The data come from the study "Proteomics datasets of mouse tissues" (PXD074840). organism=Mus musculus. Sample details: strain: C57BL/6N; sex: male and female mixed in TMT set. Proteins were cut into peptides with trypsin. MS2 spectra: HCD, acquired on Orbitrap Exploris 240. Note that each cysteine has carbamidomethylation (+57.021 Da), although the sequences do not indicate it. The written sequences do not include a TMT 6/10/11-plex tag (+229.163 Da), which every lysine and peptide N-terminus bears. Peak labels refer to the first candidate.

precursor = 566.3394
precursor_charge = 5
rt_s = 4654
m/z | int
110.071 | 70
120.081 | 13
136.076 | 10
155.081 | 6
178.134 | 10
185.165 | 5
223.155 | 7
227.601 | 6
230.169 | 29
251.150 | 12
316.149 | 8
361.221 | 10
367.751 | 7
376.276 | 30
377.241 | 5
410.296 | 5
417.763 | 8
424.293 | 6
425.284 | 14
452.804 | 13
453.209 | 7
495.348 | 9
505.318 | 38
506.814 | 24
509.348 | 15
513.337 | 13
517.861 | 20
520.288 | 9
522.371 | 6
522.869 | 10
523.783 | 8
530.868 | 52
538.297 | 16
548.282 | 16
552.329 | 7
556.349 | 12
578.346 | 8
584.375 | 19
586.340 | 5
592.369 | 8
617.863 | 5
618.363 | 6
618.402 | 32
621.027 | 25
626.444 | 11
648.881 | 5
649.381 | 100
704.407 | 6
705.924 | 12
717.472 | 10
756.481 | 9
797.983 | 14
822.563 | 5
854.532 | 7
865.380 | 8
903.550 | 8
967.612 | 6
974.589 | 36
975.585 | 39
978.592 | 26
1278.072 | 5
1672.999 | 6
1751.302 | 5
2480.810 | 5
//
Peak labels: 110.071 = H immonium | 136.076 = Y immonium | 223.155 = IH-CO internal | 230.169 = intact tag | 251.150 = IH internal | 376.276 = y1 | 425.284 = b3^2+ | 505.318 = y2 | 506.814 = b4^2+ | 556.349 = b5^2+ | 618.402 = y3 | 621.027 = b12^3+ | 649.381 = b7^2+ | 704.407 = b14^3+ | 705.924 = b8^2+ | 717.472 = y4 | 797.983 = b10^2+ | 854.532 = y5 | 967.612 = y6
Shortlist:
1) KYVYVADILAHEIHVLEK (99%)
Chemical formula: C125[13C]12H218N27[15N]3O33
Matched intensity: 47%
Backbone bonds with an ion: 12 of 17
Precursor neutral mass: 2826.661 Da